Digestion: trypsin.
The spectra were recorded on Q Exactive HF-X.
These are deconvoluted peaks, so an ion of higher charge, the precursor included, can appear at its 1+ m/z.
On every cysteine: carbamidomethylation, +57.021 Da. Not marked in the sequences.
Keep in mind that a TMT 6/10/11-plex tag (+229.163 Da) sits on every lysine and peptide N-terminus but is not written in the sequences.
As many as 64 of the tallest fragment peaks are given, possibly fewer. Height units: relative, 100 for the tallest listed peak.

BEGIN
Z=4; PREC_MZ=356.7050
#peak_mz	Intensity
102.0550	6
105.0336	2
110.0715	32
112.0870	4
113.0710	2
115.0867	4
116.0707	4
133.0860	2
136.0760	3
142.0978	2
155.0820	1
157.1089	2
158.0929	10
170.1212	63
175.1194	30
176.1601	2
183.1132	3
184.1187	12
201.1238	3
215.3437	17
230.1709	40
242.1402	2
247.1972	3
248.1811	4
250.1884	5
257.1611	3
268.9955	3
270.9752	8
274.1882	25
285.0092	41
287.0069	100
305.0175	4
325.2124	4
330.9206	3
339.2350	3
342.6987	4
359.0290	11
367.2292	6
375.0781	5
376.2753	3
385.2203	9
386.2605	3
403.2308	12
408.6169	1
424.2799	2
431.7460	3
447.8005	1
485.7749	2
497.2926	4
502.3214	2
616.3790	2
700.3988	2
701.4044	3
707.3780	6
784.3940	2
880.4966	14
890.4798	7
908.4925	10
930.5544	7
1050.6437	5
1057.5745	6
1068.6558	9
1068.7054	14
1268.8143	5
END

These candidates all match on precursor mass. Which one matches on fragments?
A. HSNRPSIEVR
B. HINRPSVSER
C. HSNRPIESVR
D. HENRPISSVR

Best fit: A

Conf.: 99%
Explained peaks:
- 102.0550: immonium E
- 110.0715: immonium H
- 112.0870: immonium R-NH3
- 157.1089: y1-H2O
- 158.0929: y1-NH3
- 175.1194: y1
- 184.1187: b1++
- 230.1709: cleaved tag
- 242.1402: b4+++
- 257.1611: y2-NH3
- 274.1882: y2
- 339.2350: a1
- 367.2292: b1
- 385.2203: y3-H2O
- 403.2308: y3
- 485.7749: y8++
- 700.3988: y6
- 707.3780: b4-NH3
- 880.4966: a6
- 890.4798: b6-H2O
- 908.4925: b6
- 1057.5745: y9